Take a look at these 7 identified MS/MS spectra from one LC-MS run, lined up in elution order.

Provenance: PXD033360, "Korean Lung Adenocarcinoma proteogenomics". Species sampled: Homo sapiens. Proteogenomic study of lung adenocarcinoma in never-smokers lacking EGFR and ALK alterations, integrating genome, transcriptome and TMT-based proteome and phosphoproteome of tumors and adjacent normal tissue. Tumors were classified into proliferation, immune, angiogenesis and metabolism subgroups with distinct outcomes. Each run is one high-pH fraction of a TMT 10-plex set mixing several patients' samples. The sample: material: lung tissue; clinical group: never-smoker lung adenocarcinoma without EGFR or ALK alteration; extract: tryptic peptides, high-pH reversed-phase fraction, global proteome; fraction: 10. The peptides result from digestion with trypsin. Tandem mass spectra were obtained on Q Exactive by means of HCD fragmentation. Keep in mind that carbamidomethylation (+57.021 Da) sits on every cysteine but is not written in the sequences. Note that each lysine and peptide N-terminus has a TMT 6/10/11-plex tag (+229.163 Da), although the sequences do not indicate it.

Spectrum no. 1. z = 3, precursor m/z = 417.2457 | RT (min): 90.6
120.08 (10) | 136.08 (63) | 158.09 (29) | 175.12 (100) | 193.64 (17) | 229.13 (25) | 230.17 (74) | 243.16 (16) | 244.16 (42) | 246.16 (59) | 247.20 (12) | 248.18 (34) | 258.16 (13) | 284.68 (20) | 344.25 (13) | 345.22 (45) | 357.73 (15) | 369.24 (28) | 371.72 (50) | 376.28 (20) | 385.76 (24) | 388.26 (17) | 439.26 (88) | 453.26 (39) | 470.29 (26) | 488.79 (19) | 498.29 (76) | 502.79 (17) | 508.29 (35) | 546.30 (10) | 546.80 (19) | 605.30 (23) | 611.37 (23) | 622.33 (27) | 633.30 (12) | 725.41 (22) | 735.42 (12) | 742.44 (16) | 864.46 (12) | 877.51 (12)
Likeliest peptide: RELNYVAR, probability 99%
Chemical formula: C52[13C]4H93N16[15N]O15
Mass error: +0.9 ppm
Explained intensity: 64%
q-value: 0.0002
From protein: Bis(5'-nucleosyl)-tetraphosphatase [asymmetrical] (NUDT2, P50583)
Protein positions: 78-85
Annotation:
  136.08 Imm-Y
  158.09 y1-NH3
  175.12 y1
  193.64 b1++
  229.13 y2-NH3
  230.17 cleaved tag
  246.16 y2
  258.16 b2++
  345.22 y3
  371.72 b4++
  453.26 b5++
  498.29 b2-NH3
  502.79 b6++
  508.29 y4
  605.30 y5-NH3
  611.37 b3-NH3
  622.33 y5
  725.41 b4-NH3
  735.42 y6
  742.44 b4
  864.46 y7

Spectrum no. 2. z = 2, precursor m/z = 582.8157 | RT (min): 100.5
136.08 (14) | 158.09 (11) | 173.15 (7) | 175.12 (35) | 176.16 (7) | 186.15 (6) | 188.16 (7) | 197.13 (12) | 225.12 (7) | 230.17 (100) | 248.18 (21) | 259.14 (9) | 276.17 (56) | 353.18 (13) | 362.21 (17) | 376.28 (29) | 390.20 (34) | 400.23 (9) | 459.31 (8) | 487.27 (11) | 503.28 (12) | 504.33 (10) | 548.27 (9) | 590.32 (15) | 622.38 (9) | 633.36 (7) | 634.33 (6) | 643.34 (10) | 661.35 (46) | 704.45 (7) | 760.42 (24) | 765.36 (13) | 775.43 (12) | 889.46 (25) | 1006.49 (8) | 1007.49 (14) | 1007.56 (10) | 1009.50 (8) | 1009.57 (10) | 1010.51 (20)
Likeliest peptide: CISAVETR, probability 99%
Chemical formula: C45[13C]4H86N13[15N]O16S
Mass error: -0.3 ppm
Explained intensity: 60%
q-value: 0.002
From protein: Rho GTPase-activating protein 10 (ARHGAP10, A1A4S6)
Protein positions: 402-409
Annotation:
  158.09 y1-NH3
  175.12 y1
  230.17 cleaved tag
  259.14 y2-NH3
  276.17 y2
  362.21 a1
  390.20 b1
  503.28 b2
  590.32 b3
  633.36 a4
  643.34 b4-H2O
  661.35 b4
  760.42 b5
  775.43 y7
  889.46 b6

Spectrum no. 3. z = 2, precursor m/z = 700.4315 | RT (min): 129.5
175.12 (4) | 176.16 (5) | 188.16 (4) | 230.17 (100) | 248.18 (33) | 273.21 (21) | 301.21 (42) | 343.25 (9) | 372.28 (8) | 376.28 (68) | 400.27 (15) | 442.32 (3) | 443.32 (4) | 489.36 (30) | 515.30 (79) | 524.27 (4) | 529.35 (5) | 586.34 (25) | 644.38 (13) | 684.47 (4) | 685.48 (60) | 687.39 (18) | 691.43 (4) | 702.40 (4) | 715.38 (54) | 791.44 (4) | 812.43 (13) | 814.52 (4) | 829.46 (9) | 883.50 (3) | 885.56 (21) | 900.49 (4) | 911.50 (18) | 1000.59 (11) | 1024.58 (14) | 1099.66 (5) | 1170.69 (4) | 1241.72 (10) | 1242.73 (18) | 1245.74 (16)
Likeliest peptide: AVDAEPVLK, probability 99%
Chemical formula: C58[13C]8H112N12[15N]2O18
Mass error: -0.3 ppm
Explained intensity: 80%
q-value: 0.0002
From protein: Suppressor of IKBKE 1 (SIKE1, Q9BRV8)
Protein positions: 121-129
Annotation:
  230.17 cleaved tag
  273.21 a1
  301.21 b1
  372.28 a2
  376.28 y1
  400.27 b2
  489.36 y2
  515.30 b3
  586.34 b4
  685.48 y4
  687.39 a5
  691.43 prec-H2O++
  715.38 b5
  812.43 b6
  814.52 y5
  883.50 a7
  885.56 y6
  911.50 b7
  1000.59 y7
  1024.58 b8
  1099.66 y8

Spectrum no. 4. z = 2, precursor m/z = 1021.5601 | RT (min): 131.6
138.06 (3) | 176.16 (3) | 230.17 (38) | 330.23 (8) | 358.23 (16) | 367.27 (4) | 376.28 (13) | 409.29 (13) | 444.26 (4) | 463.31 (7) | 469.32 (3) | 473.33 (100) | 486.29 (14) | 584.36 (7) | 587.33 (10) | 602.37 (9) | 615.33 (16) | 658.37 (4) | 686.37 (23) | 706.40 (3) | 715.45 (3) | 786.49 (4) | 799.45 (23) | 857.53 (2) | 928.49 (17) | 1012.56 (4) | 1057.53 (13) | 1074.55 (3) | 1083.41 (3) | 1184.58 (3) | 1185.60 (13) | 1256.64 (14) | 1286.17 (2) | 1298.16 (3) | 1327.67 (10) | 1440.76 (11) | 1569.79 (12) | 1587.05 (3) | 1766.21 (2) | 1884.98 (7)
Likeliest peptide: QQEALEEQAALEPK, probability 99%
Chemical formula: C83[13C]8H150N20[15N]2O30
Mass error: -2.0 ppm
Explained intensity: 85%
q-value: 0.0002
From protein: CDK5 regulatory subunit-associated protein 3 (CDK5RAP3, Q96JB5)
Protein positions: 458-471
Annotation:
  230.17 cleaved tag
  330.23 a1
  358.23 b1
  376.28 y1
  473.33 y2
  486.29 b2
  584.36 y3-H2O
  587.33 a3
  602.37 y3
  615.33 b3
  658.37 a4
  686.37 b4
  715.45 y4
  786.49 y5
  799.45 b5
  857.53 y6
  928.49 b6
  1012.56 prec-H2O++
  1057.53 b7
  1185.60 b8
  1256.64 b9
  1327.67 b10
  1440.76 b11
  1569.79 b12

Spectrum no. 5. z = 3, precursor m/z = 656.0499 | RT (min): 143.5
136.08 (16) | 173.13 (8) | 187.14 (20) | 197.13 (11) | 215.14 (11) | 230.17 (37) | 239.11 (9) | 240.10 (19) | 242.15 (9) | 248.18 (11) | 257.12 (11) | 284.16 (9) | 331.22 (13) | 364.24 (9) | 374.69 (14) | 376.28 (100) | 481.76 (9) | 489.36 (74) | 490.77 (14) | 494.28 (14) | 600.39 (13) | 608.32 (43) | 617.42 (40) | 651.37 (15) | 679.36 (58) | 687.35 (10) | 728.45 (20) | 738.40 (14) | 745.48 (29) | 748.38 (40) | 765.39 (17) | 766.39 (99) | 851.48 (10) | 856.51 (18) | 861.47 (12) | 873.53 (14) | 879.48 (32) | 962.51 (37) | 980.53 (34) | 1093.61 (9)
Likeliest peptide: TYNASITLQQQLK, probability 99%
Chemical formula: C82[13C]8H150N20[15N]2O26
Mass error: -1.1 ppm
Explained intensity: 87%
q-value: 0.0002
From protein: DNA topoisomerase 1 (TOP1, P11387)
Protein positions: 591-603
Annotation:
  136.08 Imm-Y
  187.14 internal IT-CO
  197.13 internal IT-H2O
  215.14 internal IT
  230.17 cleaved tag
  242.15 internal LQ
  257.12 internal QQ
  331.22 b1
  376.28 y1
  489.36 y2
  494.28 b2
  600.39 y3-NH3
  608.32 b3
  617.42 y3
  651.37 a4
  679.36 b4
  728.45 y4-NH3
  738.40 a5
  745.48 y4
  748.38 b5-H2O
  766.39 b5
  851.48 a6
  856.51 y5-NH3
  861.47 b6-H2O
  873.53 y5
  879.48 b6
  962.51 b7-H2O
  980.53 b7
  1093.61 b8

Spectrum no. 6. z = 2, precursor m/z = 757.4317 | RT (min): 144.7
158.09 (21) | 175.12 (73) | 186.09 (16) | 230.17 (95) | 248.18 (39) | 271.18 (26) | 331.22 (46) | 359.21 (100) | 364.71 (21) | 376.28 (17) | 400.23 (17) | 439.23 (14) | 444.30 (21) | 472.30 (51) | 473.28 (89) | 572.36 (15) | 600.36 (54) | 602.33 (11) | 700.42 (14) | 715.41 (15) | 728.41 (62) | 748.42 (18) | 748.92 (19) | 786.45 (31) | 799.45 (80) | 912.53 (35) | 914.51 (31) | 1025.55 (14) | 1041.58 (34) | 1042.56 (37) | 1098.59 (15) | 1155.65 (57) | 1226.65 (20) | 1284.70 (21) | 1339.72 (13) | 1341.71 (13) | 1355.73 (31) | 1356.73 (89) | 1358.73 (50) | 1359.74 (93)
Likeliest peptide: ELQQALEGQLR, probability 99%
Chemical formula: C62[13C]4H113N18[15N]O21
Mass error: +1.7 ppm
Explained intensity: 72%
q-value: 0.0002
From protein: Differentially expressed in FDCP 6 homolog (DEF6, Q9H4E7)
Protein positions: 391-401
Annotation:
  158.09 y1-NH3
  175.12 y1
  186.09 internal GQ
  230.17 cleaved tag
  271.18 y2-NH3
  331.22 a1
  359.21 b1
  444.30 a2
  472.30 b2
  473.28 y4
  572.36 a3
  600.36 b3
  602.33 y5
  700.42 a4
  715.41 y6
  728.41 b4
  748.42 prec-H2O++
  748.92 prec-NH3++
  786.45 y7
  799.45 b5
  912.53 b6
  914.51 y8
  1025.55 y9-NH3
  1041.58 b7
  1042.56 y9
  1098.59 b8
  1155.65 y10
  1226.65 b9

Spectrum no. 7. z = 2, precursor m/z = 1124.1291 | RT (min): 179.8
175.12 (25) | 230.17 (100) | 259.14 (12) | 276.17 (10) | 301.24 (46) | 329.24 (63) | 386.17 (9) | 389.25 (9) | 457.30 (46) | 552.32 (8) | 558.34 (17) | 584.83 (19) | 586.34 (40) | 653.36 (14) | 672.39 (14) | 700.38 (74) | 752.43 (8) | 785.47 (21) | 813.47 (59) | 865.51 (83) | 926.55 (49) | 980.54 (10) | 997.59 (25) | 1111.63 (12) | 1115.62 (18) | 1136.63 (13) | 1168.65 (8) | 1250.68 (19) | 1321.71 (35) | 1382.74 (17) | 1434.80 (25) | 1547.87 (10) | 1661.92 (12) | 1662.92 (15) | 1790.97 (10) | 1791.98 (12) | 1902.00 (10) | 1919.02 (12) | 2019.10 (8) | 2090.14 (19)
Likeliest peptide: VQENLLANGVDLVTYITR, probability 99%
Chemical formula: C97[13C]4H168N25[15N]O31
Mass error: -1.6 ppm
Explained intensity: 95%
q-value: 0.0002
From protein: V-type proton ATPase subunit C 1 (ATP6V1C1, P21283)
Protein positions: 87-104
Annotation:
  175.12 y1
  230.17 cleaved tag
  259.14 y2-NH3
  276.17 y2
  301.24 a1
  329.24 b1
  386.17 internal NGVD
  389.25 y3
  457.30 b2
  552.32 y4
  558.34 a3
  586.34 b3
  653.36 y5
  672.39 a4
  700.38 b4
  752.43 y6
  785.47 a5
  813.47 b5
  865.51 y7
  926.55 b6
  980.54 y8
  997.59 b7
  1111.63 b8
  1115.62 prec-NH3++
  1136.63 y10
  1168.65 b9
  1250.68 y11
  1321.71 y12
  1382.74 b11
  1434.80 y13
  1547.87 y14
  1661.92 y15
  1662.92 y15 isotope
  1790.97 y16
  1791.98 y16 isotope
  1902.00 y17-NH3
  1919.02 y17